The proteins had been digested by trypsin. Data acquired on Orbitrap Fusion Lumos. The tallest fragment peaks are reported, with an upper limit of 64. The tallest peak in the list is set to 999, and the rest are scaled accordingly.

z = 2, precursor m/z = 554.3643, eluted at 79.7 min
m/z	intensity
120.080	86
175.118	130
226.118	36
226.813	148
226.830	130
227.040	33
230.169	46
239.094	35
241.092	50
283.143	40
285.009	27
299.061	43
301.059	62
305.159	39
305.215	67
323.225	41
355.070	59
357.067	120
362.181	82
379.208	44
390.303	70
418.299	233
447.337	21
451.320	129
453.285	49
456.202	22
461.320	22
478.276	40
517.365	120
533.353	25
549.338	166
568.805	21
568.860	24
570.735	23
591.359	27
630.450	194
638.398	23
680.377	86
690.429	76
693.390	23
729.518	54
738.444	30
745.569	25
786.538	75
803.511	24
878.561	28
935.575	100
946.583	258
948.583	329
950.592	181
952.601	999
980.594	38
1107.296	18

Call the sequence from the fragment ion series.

Since the precursor at m/z 554.3643 has charge 2+, its neutral mass is 1106.714 Da.

y ions read from the C-terminal end; the starting point is water plus a proton (19.018):
y1 175.118: +156.100 = R
y3 379.208: +204.090 = perhaps F + G (order unknown)
y4 478.276: +99.068 = V
y5 591.359: +113.083 = L/I
y6 690.429: +99.070 = V
Delta (MH+ - last y): 417.29 = L/I with the terminal +304.21

Here is the b series, read from the N-terminus and starting from a proton (1.007):
b1 418.299: +417.292 = L/I with the terminal +304.21
b2 517.365: +99.066 = V
b3 630.450: +113.085 = L/I
b4 729.518: +99.068 = V
b5 786.538: +57.020 = G
Step from the last b ion to MH+ less water: 303.17 = perhaps F + R (order unknown)

Joining the ladders at b 786.538 and y 175.118: 147.07 = F

(+304.21)-IVLVGFR is the matched peptide, and its calculated mass is 1106.714 Da. Note that the steps do not separate L from I.

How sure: 99%
Fragment assignments: 120.080 is Imm-F | 175.118 is y1 | 305.159 is y2-NH3 | 305.215 is whole tag | 362.181 is y3-NH3 | 379.208 is y3 | 390.303 is a1 | 418.299 is b1 | 478.276 is y4 | 517.365 is b2 | 591.359 is y5 | 630.450 is b3 | 690.429 is y6 | 729.518 is b4 | 786.538 is b5